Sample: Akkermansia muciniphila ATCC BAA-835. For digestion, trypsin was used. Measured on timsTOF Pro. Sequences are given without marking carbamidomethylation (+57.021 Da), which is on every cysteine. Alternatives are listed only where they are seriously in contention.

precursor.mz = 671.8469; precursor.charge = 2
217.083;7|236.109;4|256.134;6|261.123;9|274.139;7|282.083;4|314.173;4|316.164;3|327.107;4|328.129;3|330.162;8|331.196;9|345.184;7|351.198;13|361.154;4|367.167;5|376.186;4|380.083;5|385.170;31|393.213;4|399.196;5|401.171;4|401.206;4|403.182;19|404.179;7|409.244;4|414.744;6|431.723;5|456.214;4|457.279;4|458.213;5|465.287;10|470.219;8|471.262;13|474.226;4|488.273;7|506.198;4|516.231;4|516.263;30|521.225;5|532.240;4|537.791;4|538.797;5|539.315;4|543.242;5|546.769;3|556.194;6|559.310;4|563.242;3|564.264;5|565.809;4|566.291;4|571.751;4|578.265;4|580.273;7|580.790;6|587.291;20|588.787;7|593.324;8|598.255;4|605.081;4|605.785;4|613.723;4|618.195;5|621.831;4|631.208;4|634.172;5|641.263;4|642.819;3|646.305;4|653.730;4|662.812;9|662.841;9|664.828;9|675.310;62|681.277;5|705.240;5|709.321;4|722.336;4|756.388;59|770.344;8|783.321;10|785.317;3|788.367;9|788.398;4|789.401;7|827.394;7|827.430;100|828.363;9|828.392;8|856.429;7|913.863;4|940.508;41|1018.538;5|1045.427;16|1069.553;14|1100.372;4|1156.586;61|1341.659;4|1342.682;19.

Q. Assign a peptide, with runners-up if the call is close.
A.
  SVSEIAYELGFK (99%)

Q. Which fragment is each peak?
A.
m/z 351.198: y3
m/z 593.324: y5
m/z 756.388: y6
m/z 827.430: y7
m/z 940.508: y8
m/z 1069.553: y9
m/z 1156.586: y10
m/z 274.139: b3
m/z 403.182: b4
m/z 516.263: b5
m/z 385.170: b4-H2O
m/z 662.841: p-H2O^2
m/z 1342.682: p
m/z 217.083: int SE
m/z 330.162: int SEI
Another precursor seems to contribute: AVNPEWMIDTALPCSPSK (3+), giving y3 331.196, y6 675.310, y7 788.398, b7 828.363